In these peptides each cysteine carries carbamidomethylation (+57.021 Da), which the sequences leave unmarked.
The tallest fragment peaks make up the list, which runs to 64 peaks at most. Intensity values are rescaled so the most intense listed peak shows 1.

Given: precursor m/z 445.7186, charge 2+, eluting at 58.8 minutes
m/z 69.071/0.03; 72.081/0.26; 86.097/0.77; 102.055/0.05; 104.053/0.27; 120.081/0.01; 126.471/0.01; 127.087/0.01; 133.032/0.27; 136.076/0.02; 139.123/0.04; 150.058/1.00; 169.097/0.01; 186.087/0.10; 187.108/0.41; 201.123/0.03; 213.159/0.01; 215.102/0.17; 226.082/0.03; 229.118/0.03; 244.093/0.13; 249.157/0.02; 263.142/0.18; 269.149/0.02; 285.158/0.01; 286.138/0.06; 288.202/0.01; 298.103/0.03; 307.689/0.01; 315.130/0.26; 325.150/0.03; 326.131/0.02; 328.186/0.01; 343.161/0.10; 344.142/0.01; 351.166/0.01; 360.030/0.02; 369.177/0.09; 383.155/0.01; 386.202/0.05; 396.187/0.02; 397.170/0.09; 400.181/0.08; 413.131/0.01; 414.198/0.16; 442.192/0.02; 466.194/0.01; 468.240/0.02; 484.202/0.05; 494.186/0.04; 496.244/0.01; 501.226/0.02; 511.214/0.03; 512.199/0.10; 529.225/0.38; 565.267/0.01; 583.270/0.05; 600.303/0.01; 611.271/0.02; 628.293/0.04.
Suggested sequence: DVANEVIM
Confidence: high, 99%
Chemical formula: C37H63N9O14S; Theoretical neutral mass: 889.4215 Da; Error: +1.3 ppm; Intensity explained: 82%; Bond coverage: 6 of 7; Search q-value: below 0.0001; Protein's organism: Sordaria macrospora; Measured neutral mass: 889.423 Da; Order not shown by the fragments: D1-V2
Matched peaks:
m/z 69.071/0.03 <?>; 72.081/0.26 <immonium V>; 86.097/0.77 <immonium L/I>; 102.055/0.05 <immonium E>; 104.053/0.27 <immonium M>; 120.081/0.01 <?>; 126.471/0.01 <?>; 127.087/0.01 <?>; 133.032/0.27 <?>; 136.076/0.02 <?>; 139.123/0.04 <?>; 150.058/1.00 <y1>; 169.097/0.01 <?>; 186.087/0.10 <AN internal>; 187.108/0.41 <a2>; 201.123/0.03 <EV-28 internal>; 213.159/0.01 <VI internal>; 215.102/0.17 <b2>; 226.082/0.03 <NE-18 internal>; 229.118/0.03 <EV internal>; 244.093/0.13 <NE internal>; 249.157/0.02 <?>; 263.142/0.18 <y2>; 269.149/0.02 <?>; 285.158/0.01 <VAN internal>; 286.138/0.06 <b3>; 288.202/0.01 <?>; 298.103/0.03 <?>; 307.689/0.01 <?>; 315.130/0.26 <ANE internal>; 325.150/0.03 <NEV-18 internal>; 326.131/0.02 <?>; 328.186/0.01 <?>; 343.161/0.10 <NEV internal>; 344.142/0.01 <?>; 351.166/0.01 <?>; 360.030/0.02 <?>; 369.177/0.09 <?>; 383.155/0.01 <b4-17>; 386.202/0.05 <?>; 396.187/0.02 <?>; 397.170/0.09 <?>; 400.181/0.08 <b4>; 413.131/0.01 <?>; 414.198/0.16 <VANE internal>; 442.192/0.02 <?>; 466.194/0.01 <?>; 468.240/0.02 <?>; 484.202/0.05 <?>; 494.186/0.04 <?>; 496.244/0.01 <?>; 501.226/0.02 <?>; 511.214/0.03 <b5-18>; 512.199/0.10 <b5-17>; 529.225/0.38 <b5>; 565.267/0.01 <?>; 583.270/0.05 <?>; 600.303/0.01 <?>; 611.271/0.02 <b6-17>; 628.293/0.04 <b6>.

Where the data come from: The sample was prepared from Sordaria macrospora. Recorded for this sample: strain: R19027 (wild type); genotype: wild type; genome: PRJNA391581; material: mycelium; time: 7 days; medium: BMM liquid medium; method: trypsin digestion, pH 8. Enzyme: trypsin.